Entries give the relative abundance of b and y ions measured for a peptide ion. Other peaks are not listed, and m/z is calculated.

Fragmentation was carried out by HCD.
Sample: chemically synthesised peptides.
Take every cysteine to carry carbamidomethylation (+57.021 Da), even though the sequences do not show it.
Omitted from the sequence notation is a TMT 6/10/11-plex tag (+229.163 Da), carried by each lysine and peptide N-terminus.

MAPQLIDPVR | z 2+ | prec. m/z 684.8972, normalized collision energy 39
175.119   210 = y(1)
361.211   210 = b(1)
371.240   1000 = y(3)
432.248   280 = b(2)
486.267   20 = y(4)
657.359   110 = b(4)
712.435   20 = y(6)
770.443   90 = b(5)
883.527   50 = b(6)
937.547   90 = y(8)
998.554   260 = b(7)
1008.584   50 = y(9)
1194.675   10 = b(9)

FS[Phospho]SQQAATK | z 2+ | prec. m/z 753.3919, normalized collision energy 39
376.276   1000 = y(1)
377.239   650 = b(1)
477.323   790 = y(2)
548.361   600 = y(3)
619.398   600 = y(4)
747.456   310 = y(5)
875.515   120 = y(6)
887.386   60 = b(5)
962.547   220 = y(7)

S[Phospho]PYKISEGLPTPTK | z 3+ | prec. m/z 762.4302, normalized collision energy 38
287.692   200 = y(3)²⁺
338.216   40 = y(4)²⁺
376.276   380 = y(1)
386.742   30 = y(5)²⁺
397.169   420 = b(1)
443.284   10 = y(6)²⁺
477.323   140 = y(2)
507.775   110 = b(4)²⁺
564.317   70 = b(5)²⁺
574.376   1000 = y(3)
607.833   20 = b(6)²⁺
636.374   20 = y(10)²⁺
657.285   10 = b(3)
672.354   70 = b(7)²⁺
675.424   150 = y(4)
700.865   160 = b(8)²⁺
757.407   170 = b(9)²⁺
772.477   910 = y(5)
815.003   30 = y(11)²⁺
885.561   40 = y(6)
942.582   90 = y(7)
945.061   210 = y(13)²⁺
1071.625   30 = y(8)
1158.657   60 = y(9)
1271.741   20 = y(10)

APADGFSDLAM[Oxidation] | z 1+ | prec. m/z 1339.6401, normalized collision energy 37
166.053   30 = y(1)
237.090   20 = y(2)
301.207   800 = b(1)
398.260   90 = b(2)
469.297   130 = b(3)
584.324   1000 = b(4)
641.346   190 = b(5)
788.414   130 = b(6)
875.446   70 = b(7)
990.473   750 = b(8)
1103.557   120 = b(9)
1174.594   60 = b(10)

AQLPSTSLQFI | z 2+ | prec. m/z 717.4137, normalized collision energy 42
132.102   50 = y(1)
279.170   90 = y(2)
301.207   110 = b(1)
429.266   620 = b(2)
542.350   1000 = b(3)
639.403   30 = b(4)
726.435   140 = b(5)
827.482   90 = b(6)
914.514   190 = b(7)
1027.599   40 = b(8)
1155.657   20 = b(9)

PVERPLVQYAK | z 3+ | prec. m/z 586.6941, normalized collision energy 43
356.221   180 = b(4)²⁺
376.276   980 = y(1)
404.748   30 = b(5)²⁺
426.291   640 = b(2)
447.313   1000 = y(2)
461.290   90 = b(6)²⁺
510.824   90 = b(7)²⁺
555.334   410 = b(3)
574.853   280 = b(8)²⁺
602.374   180 = y(8)²⁺
610.376   710 = y(3)
656.385   110 = b(9)²⁺
666.896   50 = y(9)²⁺
691.903   80 = b(10)²⁺
711.435   60 = b(4)
716.430   80 = y(10)²⁺
738.435   490 = y(4)
837.503   220 = y(5)
950.587   50 = y(6)
1020.640   50 = b(7)
1047.640   290 = y(7)
1148.699   40 = b(8)

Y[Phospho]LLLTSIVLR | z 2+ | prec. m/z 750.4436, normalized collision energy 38
175.119   1000 = y(1)
288.203   190 = y(2)
387.271   200 = y(3)
473.200   470 = b(1)
500.355   110 = y(4)
586.284   300 = b(2)
587.388   200 = y(5)
688.435   320 = y(6)
699.368   580 = b(3)
801.519   260 = y(7)
812.452   420 = b(4)
913.500   90 = b(5)
914.603   190 = y(8)
1000.532   110 = b(6)
1027.687   220 = y(9)
1113.616   60 = b(7)
1212.684   160 = b(8)
1325.768   130 = b(9)

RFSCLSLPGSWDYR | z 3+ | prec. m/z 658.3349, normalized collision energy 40
175.119   430 = y(1)
193.639   20 = b(1)²⁺
267.173   10 = b(2)²⁺
310.690   50 = b(3)²⁺
338.182   1000 = y(2)
386.271   40 = b(1)
390.705   210 = b(4)²⁺
440.701   60 = y(7)²⁺
447.247   120 = b(5)²⁺
453.209   50 = y(3)
490.763   360 = b(6)²⁺
547.305   50 = b(7)²⁺
620.372   40 = b(3)
624.342   50 = b(9)²⁺
639.289   50 = y(4)
667.858   30 = b(10)²⁺
726.321   110 = y(5)
780.402   60 = b(4)
783.342   350 = y(6)
818.411   30 = b(12)²⁺
880.395   650 = y(7)
893.486   70 = b(5)
980.518   210 = b(6)
993.479   40 = y(8)
1080.511   60 = y(9)
1093.603   60 = b(7)

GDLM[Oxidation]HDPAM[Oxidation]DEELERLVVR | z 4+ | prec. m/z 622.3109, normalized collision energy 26
175.119   25 = y(1)
400.202   111 = b(5)²⁺
402.219   86 = b(2)
442.787   25 = y(7)²⁺
457.716   1000 = b(6)²⁺
507.309   25 = y(8)²⁺
515.303   37 = b(3)
524.940   86 = y(13)³⁺
541.761   12 = b(8)²⁺
563.282   49 = y(14)³⁺
571.830   86 = y(9)²⁺
608.969   111 = y(15)³⁺
615.278   12 = b(9)²⁺
662.338   86 = b(4)
672.792   37 = b(10)²⁺
695.675   49 = y(17)³⁺
702.861   25 = y(11)²⁺
737.313   12 = b(11)²⁺
738.380   25 = y(12)²⁺
786.906   741 = y(13)²⁺
801.834   25 = b(12)²⁺
844.420   99 = y(14)²⁺
912.949   37 = y(15)²⁺
914.424   37 = b(6)

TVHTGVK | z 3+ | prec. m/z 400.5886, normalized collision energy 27
284.176   890 = b(3)²⁺
317.210   110 = y(4)²⁺
331.218   90 = b(1)
334.700   380 = b(4)²⁺
363.211   250 = b(5)²⁺
376.276   880 = y(1)
385.740   90 = y(5)²⁺
412.745   130 = b(6)²⁺
430.286   810 = b(2)
475.344   330 = y(2)
532.366   1000 = y(3)
567.345   350 = b(3)
633.413   540 = y(4)

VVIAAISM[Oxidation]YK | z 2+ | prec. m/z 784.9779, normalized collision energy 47
329.239   1000 = b(1)
376.276   210 = y(1)
428.307   770 = b(2)
539.339   120 = y(2)
541.391   350 = b(3)
612.428   350 = b(4)
683.465   220 = b(5)
796.549   40 = b(6)
883.581   20 = b(7)